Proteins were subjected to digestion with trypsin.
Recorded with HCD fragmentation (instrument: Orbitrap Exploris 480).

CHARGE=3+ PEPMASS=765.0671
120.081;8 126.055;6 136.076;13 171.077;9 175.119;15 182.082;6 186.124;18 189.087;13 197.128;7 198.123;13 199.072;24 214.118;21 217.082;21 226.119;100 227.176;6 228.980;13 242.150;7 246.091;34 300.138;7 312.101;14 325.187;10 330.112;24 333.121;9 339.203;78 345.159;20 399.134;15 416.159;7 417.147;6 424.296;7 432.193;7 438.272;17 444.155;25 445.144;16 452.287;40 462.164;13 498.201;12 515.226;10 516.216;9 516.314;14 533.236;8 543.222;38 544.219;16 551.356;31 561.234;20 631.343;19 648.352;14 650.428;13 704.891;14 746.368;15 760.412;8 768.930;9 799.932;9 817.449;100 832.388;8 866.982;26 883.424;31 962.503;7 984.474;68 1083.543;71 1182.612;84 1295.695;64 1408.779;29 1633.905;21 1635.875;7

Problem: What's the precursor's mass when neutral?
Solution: 2292.179 Da, obtained as 3 × (m/z − 1.00728).

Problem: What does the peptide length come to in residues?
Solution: Number of residues: 20.

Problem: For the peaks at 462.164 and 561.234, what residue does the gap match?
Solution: A difference of 99.070 is observed; it matches valine (V), residue mass 99.068.

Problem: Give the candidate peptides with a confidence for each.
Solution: ESMNVVPQIIVVTHDDEVLR - 0.99

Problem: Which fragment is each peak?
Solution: 175.119: y1; 516.314: y4; 631.343: y5; 746.368: y6; 883.424: y7; 984.474: y8; 1083.543: y9; 1182.612: y10; 1295.695: y11; 648.352: y11++; 1408.779: y12; 704.891: y12++; 768.930: y13++; 1633.905: y14; 817.449: y14++; 866.982: y15++; 217.082: b2; 462.164: b4; 561.234: b5; 760.412: y13-NH3++; 199.072: b2-H2O; 330.112: b3-H2O; 444.155: b4-H2O; 543.222: b5-H2O; 189.087: a2; 533.236: a5; 186.124: internal NV-CO; 197.128: internal VP; 198.123: internal PQ-CO; 214.118: internal NV; 226.119: internal PQ; 227.176: internal II; 242.150: internal QI; 246.091: internal MN; 325.187: internal VPQ; 333.121: internal SMN; 339.203: internal PQI; 345.159: internal MNV; 432.193: internal SMNV; 438.272: internal VPQI; 452.287: internal PQII; 551.356: internal PQIIV; 650.428: internal PQIIVV

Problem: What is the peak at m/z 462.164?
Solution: m/z 462.164: b4, the first 4 residues (ESMN), charge 1+.

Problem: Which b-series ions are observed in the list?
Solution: b2, b4 and b5.

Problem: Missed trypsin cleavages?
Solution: Zero missed sites.